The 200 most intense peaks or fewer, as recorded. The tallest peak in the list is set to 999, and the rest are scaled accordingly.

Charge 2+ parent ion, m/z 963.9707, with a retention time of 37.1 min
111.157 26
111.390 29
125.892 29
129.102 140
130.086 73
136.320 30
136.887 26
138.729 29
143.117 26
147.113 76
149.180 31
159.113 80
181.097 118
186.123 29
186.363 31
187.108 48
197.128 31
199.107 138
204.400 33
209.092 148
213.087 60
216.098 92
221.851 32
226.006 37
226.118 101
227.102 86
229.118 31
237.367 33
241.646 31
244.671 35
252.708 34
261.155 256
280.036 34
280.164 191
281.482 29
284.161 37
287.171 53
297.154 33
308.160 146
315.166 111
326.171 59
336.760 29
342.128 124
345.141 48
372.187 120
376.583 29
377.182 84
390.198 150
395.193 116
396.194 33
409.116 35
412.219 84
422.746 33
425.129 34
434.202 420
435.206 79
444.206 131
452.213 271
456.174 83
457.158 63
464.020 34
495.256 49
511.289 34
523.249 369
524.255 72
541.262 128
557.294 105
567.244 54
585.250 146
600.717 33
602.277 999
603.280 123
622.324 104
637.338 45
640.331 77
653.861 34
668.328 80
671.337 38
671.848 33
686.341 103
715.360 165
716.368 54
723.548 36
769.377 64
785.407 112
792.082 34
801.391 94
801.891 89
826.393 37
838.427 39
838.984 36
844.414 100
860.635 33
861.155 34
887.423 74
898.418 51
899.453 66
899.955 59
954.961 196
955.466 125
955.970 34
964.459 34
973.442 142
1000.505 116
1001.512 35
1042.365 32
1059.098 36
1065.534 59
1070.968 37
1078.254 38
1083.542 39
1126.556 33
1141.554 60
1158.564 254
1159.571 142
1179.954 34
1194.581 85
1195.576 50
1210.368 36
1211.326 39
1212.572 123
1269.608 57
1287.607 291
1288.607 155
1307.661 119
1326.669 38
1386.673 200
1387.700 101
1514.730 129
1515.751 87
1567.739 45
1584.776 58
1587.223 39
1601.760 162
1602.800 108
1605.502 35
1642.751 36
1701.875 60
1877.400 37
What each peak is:
147.113	y1 +K
261.155	y2 +N
390.198	y3 +E
602.277	y5 +PD
715.360	y6 +L
973.442	y8 +EE
1158.564	y10 +GK
1287.607	y11 +E
1386.673	y12 +V
1514.730	y14 +GA
1601.760	y15 +S
801.391	y15(2+)
899.453	y17(2+) +PV
227.102	b2 +Q(+0.98)P
326.171	b3 +V
541.262	b6 +SGA
640.331	b7 +V
769.377	b8 +E
826.393	b9 +G
1212.572	b12 +KEE
129.102	y1-18
130.086	y1-17
372.187	y3-18
585.250	y5-17
209.092	b2-18
308.160	b3-18
395.193	b4-18
452.213	b5-18
523.249	b6-18
622.324	b7-18
199.107	a2
954.961	p-18(2+)
159.113	internal VS-28
186.123	internal GK
187.108	internal VS
197.128	internal PV
213.087	internal PD
216.098	internal SGA
229.118	internal VE
284.161	internal PVS
297.154	internal EGK-18
315.166	internal EGK
342.128	internal PDE
412.219	internal PVSGA
444.206	internal EGKE
456.174	internal PDEN
511.289	internal PVSGAV
396.194	b4-18 iso1
524.255	b6-18 iso1
603.280	y5 iso1
716.368	y6 iso1
801.891	y15(2+) iso1
899.955	y17(2+) iso1
955.466	p-18(2+) iso1
955.970	p-18(2+) iso2
1159.571	y10 iso1
1288.607	y11 iso1
Match: Q(+0.98)PVSGAVEGKEELPDENK (prob. 0.99)
Modifications: deamidation on Q1 | Organism: Homo sapiens | Order taken from the database: G5-A6, P14-D15

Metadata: Sample organism: Homo sapiens. Sample conditions: clinical group: histologically normal; time: adult; material: platelets; extract: SDS-PAGE gel protein fractionation; method: gel fractionation, LTQ Orbitrap Elite; fraction: 09. The protease used was trypsin. Spectra were acquired by HCD fragmentation.